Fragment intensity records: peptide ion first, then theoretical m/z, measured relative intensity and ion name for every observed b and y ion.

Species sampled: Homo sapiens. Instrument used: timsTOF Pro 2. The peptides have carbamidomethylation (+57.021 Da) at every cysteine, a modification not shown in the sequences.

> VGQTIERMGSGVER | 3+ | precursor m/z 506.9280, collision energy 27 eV
617.814 (I=100) "y_11(2+)"
681.843 (I=98) "y_12(2+)"
446.227 (I=81) "y_8(2+)"
710.354 (I=76) "y_13(2+)"
608.311 (I=63) "b_12(2+)"
510.748 (I=59) "y_9(2+)"
672.832 (I=58) "b_13(2+)"
604.305 (I=37) "y_6"

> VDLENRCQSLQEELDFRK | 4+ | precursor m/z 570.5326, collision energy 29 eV
678.393 (I=100) "y_5"
404.222 (I=82) "y_6(2+)"
936.479 (I=71) "y_7"
450.282 (I=38) "y_3"
1177.621 (I=34) "y_9"
339.700 (I=32) "y_5(2+)"
565.309 (I=18) "y_4"

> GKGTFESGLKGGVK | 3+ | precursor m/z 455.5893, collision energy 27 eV
745.457 (I=100) "y_8"
561.811 (I=88) "y_11(2+)"
620.304 (I=62) "b_6"
488.319 (I=59) "y_5"
658.425 (I=58) "y_7"
764.357 (I=56) "b_8"
246.181 (I=46) "y_2"
601.403 (I=40) "y_6"
344.193 (I=36) "b_4"
243.145 (I=35) "b_3"
874.499 (I=35) "y_9"
1021.568 (I=33) "y_10"
877.441 (I=30) "b_9"
360.224 (I=24) "y_4"
590.322 (I=20) "y_12(2+)"
373.232 (I=10) "y_8(2+)"

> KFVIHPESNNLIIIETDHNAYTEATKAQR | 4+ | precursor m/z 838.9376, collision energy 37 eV
640.343 (I=100) "b_11(2+)"
938.509 (I=73) "b_8"
1364.680 (I=66) "y_24(2+)"
374.215 (I=64) "y_3"
803.384 (I=62) "y_14(2+)"
1505.848 (I=62) "b_13"
980.990 (I=61) "y_17(2+)"
583.801 (I=59) "b_10(2+)"
625.382 (I=56) "b_5"
867.906 (I=53) "y_15(2+)"
626.818 (I=50) "y_11(2+)"
924.448 (I=50) "y_16(2+)"
526.780 (I=49) "b_9(2+)"
753.427 (I=48) "b_13(2+)"
904.485 (I=45) "y_8"
569.796 (I=41) "y_10(2+)"
695.347 (I=40) "y_12(2+)"
1143.598 (I=40) "b_20(2+)"
1251.633 (I=37) "y_22(2+)"
1037.532 (I=36) "y_18(2+)"
469.758 (I=33) "b_8(2+)"
1166.595 (I=32) "b_10"
674.394 (I=31) "y_6"
1340.174 (I=28) "b_23(2+)"
696.885 (I=20) "b_12(2+)"
488.323 (I=11) "b_4"
603.357 (I=11) "y_5"
1067.548 (I=10) "y_9"
1279.679 (I=10) "b_11"
1392.763 (I=10) "b_12"

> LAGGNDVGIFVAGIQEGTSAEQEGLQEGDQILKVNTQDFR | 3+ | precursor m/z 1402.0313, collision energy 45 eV
797.415 (I=100) "b_9"
528.241 (I=82) "b_6"
627.310 (I=78) "b_7"
322.187 (I=64) "y_2"
1412.753 (I=58) "b_15"
1396.670 (I=48) "y_25(2+)"
666.321 (I=26) "y_5"
1581.271 (I=26) "y_29(2+)"
1460.700 (I=24) "y_26(2+)"
944.484 (I=22) "b_10"

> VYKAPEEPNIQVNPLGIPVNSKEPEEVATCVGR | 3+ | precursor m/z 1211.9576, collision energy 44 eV
886.436 (I=100) "y_16(2+)"
1259.171 (I=92) "b_23(2+)"
462.271 (I=66) "b_4"
1622.319 (I=52) "y_30(2+)"
1482.759 (I=36) "b_13"
891.435 (I=16) "y_8"

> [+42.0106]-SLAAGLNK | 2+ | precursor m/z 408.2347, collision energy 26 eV
573.336 (I=100) "y_6"
243.134 (I=33) "b_2"
431.261 (I=29) "y_4"
686.420 (I=28) "y_7"
261.156 (I=15) "y_2"
374.240 (I=15) "y_3"
555.314 (I=11) "b_6"

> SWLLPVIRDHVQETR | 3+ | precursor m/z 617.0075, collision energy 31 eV
675.368 (I=100) "y_11(2+)"
274.119 (I=96) "b_2"
788.452 (I=96) "y_13(2+)"
731.910 (I=82) "y_12(2+)"
276.167 (I=67) "y_2"
769.395 (I=37) "y_6"
387.203 (I=19) "b_3"